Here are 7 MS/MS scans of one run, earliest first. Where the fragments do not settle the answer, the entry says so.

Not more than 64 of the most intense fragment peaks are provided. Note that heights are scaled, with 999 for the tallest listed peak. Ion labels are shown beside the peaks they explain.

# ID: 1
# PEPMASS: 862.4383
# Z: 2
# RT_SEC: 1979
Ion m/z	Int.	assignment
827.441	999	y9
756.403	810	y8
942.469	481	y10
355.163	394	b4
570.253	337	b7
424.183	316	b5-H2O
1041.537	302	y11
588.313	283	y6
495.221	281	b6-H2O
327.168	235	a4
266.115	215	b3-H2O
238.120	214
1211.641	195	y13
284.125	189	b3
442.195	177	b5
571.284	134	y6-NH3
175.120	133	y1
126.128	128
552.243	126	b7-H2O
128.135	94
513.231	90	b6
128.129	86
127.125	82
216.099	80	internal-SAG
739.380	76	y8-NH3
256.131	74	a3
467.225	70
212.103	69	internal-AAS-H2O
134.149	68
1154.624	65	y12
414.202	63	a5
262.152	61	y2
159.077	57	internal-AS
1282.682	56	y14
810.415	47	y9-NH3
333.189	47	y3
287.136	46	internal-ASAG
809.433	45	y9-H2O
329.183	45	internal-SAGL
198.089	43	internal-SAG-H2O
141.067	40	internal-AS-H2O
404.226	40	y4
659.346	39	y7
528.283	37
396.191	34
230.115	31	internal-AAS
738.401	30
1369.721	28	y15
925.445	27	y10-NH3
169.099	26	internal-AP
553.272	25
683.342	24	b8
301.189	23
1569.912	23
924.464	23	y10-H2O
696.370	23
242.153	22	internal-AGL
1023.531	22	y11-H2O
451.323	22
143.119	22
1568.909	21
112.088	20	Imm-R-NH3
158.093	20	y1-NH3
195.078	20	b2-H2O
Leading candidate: Q(-17.03)TAASAGLVDAPAPSAASR [0.50]
Observed mass: 1722.862 Da

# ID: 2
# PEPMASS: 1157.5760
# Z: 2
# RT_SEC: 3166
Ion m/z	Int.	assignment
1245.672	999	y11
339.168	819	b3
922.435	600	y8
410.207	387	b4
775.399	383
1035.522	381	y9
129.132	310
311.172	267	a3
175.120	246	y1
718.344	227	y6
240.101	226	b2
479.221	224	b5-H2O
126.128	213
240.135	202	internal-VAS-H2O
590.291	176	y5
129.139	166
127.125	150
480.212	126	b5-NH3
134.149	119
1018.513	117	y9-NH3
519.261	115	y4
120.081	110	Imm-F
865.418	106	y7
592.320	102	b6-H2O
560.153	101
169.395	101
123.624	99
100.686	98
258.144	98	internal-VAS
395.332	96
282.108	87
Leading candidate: Q(-17.03)QVASLETNDPILGFQATNER [0.35]; QQ(-17.03)VASLETNDPILGFQATNER [0.35]
Observed mass: 2313.137 Da

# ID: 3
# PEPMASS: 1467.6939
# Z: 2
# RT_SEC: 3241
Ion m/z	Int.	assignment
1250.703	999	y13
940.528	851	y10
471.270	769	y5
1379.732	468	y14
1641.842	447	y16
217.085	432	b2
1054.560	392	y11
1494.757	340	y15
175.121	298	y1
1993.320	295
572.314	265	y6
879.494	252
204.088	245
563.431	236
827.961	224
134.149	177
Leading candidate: SESDSAGTTWTAVFDEPVNPLSATPGAAR [0.90]
PTMs: none | Molecular formula: C126H192N34O47 | Observed mass: 2933.373 Da

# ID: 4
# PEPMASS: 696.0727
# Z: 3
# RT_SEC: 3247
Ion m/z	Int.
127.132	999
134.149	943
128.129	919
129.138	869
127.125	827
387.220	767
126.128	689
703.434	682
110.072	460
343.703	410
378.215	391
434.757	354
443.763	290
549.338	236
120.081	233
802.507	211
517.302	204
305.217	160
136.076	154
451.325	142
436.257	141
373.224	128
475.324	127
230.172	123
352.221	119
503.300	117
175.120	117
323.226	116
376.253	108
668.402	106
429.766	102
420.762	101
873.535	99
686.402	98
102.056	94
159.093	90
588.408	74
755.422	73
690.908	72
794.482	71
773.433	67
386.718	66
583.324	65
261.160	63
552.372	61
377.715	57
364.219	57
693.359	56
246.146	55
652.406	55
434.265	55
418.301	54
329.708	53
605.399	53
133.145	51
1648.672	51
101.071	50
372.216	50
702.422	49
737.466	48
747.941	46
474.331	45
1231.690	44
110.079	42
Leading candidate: not identified
Observed mass: 2085.196 Da

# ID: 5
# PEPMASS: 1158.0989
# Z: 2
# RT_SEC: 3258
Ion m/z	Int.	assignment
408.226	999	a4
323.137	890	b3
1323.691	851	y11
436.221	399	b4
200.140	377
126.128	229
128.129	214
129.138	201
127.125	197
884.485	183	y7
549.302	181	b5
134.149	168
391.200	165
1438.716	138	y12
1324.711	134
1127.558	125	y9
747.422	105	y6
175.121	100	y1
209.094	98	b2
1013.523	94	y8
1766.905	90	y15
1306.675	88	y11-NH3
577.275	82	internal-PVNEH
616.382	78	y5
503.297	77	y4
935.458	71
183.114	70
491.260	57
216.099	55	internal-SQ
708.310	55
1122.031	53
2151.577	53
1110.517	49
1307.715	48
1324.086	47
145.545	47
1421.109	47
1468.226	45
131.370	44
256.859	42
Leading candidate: Q(-17.03)PNIISQLDPVNEHMLNTIR [0.55]; QPN(-17.03)IISQLDPVNEHMLNTIR [0.10]
Observed mass: 2314.183 Da

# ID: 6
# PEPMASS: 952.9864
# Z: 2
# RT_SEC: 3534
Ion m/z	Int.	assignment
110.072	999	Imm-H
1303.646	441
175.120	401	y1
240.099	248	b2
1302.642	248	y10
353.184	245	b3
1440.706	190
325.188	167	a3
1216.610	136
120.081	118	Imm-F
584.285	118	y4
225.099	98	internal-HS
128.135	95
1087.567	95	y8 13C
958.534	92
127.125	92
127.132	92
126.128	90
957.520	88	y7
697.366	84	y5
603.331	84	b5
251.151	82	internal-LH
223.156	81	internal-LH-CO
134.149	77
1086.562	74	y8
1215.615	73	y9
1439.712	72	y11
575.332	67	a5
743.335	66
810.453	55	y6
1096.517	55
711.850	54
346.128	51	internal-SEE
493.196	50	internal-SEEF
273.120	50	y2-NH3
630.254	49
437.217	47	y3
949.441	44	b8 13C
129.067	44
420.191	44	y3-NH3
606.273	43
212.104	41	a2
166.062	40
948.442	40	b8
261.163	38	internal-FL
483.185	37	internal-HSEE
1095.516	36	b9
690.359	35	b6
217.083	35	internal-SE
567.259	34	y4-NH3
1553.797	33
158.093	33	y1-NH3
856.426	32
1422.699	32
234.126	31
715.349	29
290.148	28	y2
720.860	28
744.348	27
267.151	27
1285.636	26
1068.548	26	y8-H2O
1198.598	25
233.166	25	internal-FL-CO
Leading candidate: QQ(-17.03)ILHSEEFLIFFDR [0.55]; Q(-17.03)QILHSEEFLIFFDR [0.20]
Observed mass: 1903.958 Da

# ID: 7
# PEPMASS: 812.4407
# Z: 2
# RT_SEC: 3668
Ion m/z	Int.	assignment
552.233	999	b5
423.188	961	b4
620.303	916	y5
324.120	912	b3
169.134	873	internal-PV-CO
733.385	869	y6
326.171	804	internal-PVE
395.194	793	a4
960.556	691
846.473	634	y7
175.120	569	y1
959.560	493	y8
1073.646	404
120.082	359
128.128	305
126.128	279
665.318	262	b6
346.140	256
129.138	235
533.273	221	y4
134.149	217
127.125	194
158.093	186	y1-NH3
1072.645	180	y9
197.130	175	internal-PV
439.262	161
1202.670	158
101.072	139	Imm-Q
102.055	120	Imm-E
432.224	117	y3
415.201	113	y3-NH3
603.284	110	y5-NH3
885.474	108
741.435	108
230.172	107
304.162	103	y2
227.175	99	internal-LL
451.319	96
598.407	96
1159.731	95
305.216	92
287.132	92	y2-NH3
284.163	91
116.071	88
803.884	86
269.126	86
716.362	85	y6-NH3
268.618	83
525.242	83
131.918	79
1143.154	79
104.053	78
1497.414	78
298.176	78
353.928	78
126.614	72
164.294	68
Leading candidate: Q(-17.03)DPVELLLLSTQER [0.65]
Observed mass: 1622.867 Da

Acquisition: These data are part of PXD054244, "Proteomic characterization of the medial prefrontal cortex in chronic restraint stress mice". Sample origin: Mus musculus. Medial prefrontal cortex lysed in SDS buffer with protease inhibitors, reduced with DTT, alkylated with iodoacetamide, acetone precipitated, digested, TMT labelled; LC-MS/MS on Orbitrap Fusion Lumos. Experimental condition: material: medial prefrontal cortex. Digestion was done with trypsin. MS instrument: Orbitrap Fusion Lumos.